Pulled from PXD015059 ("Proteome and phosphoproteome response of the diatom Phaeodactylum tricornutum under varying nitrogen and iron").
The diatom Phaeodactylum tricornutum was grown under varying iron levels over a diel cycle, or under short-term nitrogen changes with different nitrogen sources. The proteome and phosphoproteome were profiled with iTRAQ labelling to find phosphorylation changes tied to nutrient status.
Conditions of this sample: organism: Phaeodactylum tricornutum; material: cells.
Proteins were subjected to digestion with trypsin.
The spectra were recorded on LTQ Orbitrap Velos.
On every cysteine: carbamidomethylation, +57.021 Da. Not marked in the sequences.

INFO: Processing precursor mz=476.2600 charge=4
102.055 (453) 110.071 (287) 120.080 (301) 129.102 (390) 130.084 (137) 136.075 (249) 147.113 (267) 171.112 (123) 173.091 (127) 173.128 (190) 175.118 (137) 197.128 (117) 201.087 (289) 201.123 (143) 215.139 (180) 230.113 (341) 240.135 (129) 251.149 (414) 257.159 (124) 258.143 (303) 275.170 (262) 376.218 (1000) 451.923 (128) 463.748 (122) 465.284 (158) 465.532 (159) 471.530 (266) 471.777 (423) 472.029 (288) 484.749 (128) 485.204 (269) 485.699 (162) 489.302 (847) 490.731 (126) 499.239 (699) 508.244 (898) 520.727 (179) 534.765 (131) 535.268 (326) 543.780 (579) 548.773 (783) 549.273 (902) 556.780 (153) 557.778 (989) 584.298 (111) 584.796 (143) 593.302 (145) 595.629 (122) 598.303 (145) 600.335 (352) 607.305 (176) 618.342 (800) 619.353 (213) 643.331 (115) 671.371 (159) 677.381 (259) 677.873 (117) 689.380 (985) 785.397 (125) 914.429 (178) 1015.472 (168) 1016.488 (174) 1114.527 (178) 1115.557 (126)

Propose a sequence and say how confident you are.
1. LHDKYQETVVAELTQK, fairly confident, 90%

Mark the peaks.
imm E 102.055, imm H 110.071, y1-18 129.102, y1-17 130.084, imm Y 136.075, y1 147.113, internal-VA 171.112, internal-AE-28 173.091, internal-TV-28 173.128, internal-LT-18 197.128, internal-AE 201.087, internal-TV 201.123, internal-LT 215.139, internal-TQ 230.113, b2 251.149, y2-18 257.159, y2-17 258.143, y2 275.170, y3 376.218, y4 489.302, b8-18(2+) 499.239, b8(2+) 508.244, b9-18(2+) 548.773, b9-18(2+) M+1 549.273, b9(2+) 557.778, b10-18(2+) 598.303, y5-18 600.335, b10(2+) 607.305, y5 618.342, y6-18 671.371, y6 689.380, b6 785.397, b7 914.429, b8 1015.472

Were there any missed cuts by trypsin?
n = 1; after K4.

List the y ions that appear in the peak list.
y1, y2, y3, y4, y5 and y6.

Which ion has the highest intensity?
Identity of m/z 376.218: y3 - the last 3 residues (TQK), charge 1+.